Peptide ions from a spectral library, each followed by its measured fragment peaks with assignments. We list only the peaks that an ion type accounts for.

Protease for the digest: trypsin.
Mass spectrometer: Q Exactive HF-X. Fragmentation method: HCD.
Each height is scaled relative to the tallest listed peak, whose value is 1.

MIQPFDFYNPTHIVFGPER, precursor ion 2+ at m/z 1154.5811
101.07  0.455 [imm. Q]
104.05  0.058 [imm. M]
120.08  0.038 [imm. F]
175.12  0.175 [y_1]
217.14  0.660 [a_2]
242.15  0.103 [int IQ]
245.13  0.334 [b_2]
263.10  0.036 [int FD]
345.20  0.039 [a_3]
360.16  0.264 [int PFD]
373.19  0.534 [b_3]
401.22  0.114 [y_3]
458.24  0.426 [y_4]
488.22  0.051 [int QPFD]
507.23  0.135 [int PFDF]
605.31  0.376 [y_5]
633.84  0.038 [y_11^2+]
670.30  0.090 [int PFDFY]
704.38  0.450 [y_6]
714.34  0.035 [b_6-H2O]
732.35  0.055 [b_6]
784.34  0.131 [int PFDFYN]
788.91  0.125 [y_13^2+]
817.47  0.225 [y_7]
846.42  0.059 [y_14^2+]
879.42  0.058 [b_7]
954.53  0.155 [y_8]
959.48  0.052 [y_16-H2O^2+]
959.98  0.099 [y_16-NH3^2+]
968.49  1.000 [y_16^2+]
1023.51  0.222 [y_17-H2O^2+]
1024.01  0.536 [y_17-NH3^2+]
1032.51  0.075 [y_17^2+]
1042.48  0.044 [b_8]
1055.58  0.062 [y_9]
1146.07  0.119 [p-NH3^2+]
1152.63  0.807 [y_10]
1156.52  0.047 [b_9]
1266.68  0.376 [y_11]
1429.74  0.228 [y_12]
1491.68  0.050 [b_12]
1576.81  0.162 [y_13]
1604.79  0.050 [b_13]
1691.84  0.079 [y_14]
1703.85  0.046 [b_14]
1935.97  0.195 [y_16]
Conf.: 0.99

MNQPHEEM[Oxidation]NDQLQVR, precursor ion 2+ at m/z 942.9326
101.07  0.139 [imm. Q]
175.12  0.350 [y_1]
246.09  0.169 [b_2]
274.19  0.084 [y_2]
364.17  0.063 [int PHE]
374.15  0.191 [b_3]
402.25  0.107 [y_3]
608.27  0.135 [b_5]
643.40  0.263 [y_5]
699.33  0.140 [y_11-NH3^2+]
707.83  0.144 [y_11^2+]
724.36  0.286 [y_12-CH4SO^2+]
737.31  0.138 [b_6]
747.36  0.064 [y_12-H2O^2+]
747.85  0.069 [y_12-NH3^2+]
756.36  1.000 [y_12^2+]
811.39  0.118 [y_13-H2O^2+]
811.88  0.205 [y_13-NH3^2+]
820.40  0.094 [y_13^2+]
866.36  0.055 [b_7]
872.47  0.077 [y_7]
877.42  0.062 [y_14^2+]
910.93  0.932 [p-CH4SO^2+]
933.94  0.119 [p-H2O^2+]
934.42  0.337 [p-NH3^2+]
1019.51  0.091 [y_8]
1148.56  0.155 [y_9]
1213.60  0.107 [y_10-CH4SO]
1242.48  0.059 [b_10]
1277.61  0.130 [y_10]
1414.67  0.065 [y_11]
1511.71  0.195 [y_12]
Conf.: 0.99

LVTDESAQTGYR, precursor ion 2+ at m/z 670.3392
136.08  0.067 [imm. Y]
158.09  0.053 [y_1-NH3]
175.12  0.181 [y_1]
185.17  1.000 [a_2]
189.09  0.049 [int TD-CO]
201.12  0.049 [int VT]
213.16  0.515 [b_2]
217.09  0.177 [int TD]
245.08  0.036 [int DE]
314.21  0.060 [b_3]
346.13  0.095 [int TDE]
378.19  0.155 [y_3-NH3]
395.21  0.098 [y_3]
496.26  0.175 [y_4]
604.78  0.041 [y_11-H2O^2+]
624.32  0.125 [y_5]
661.34  0.087 [p-H2O^2+]
661.82  0.047 [p-NH3^2+]
695.36  0.170 [y_6]
782.39  0.368 [y_7]
911.43  0.263 [y_8]
1026.46  0.200 [y_9]
1127.51  0.897 [y_10]
1226.57  0.038 [y_11]
Conf.: 0.99

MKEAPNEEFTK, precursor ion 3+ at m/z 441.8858
102.06  0.379 [imm. E]
104.05  0.412 [imm. M]
120.08  0.537 [imm. F]
129.10  1.000 [y_1-H2O]
130.09  0.232 [y_1-NH3]
147.11  0.552 [y_1]
248.16  0.384 [y_2]
395.24  0.385 [y_3]
432.72  0.125 [y_7^2+]
460.23  0.300 [b_4]
524.28  0.236 [y_4]
596.80  0.126 [y_10^2+]
635.31  0.135 [y_5-H2O]
653.33  0.236 [y_5]
767.36  0.135 [y_6]
Conf.: 0.99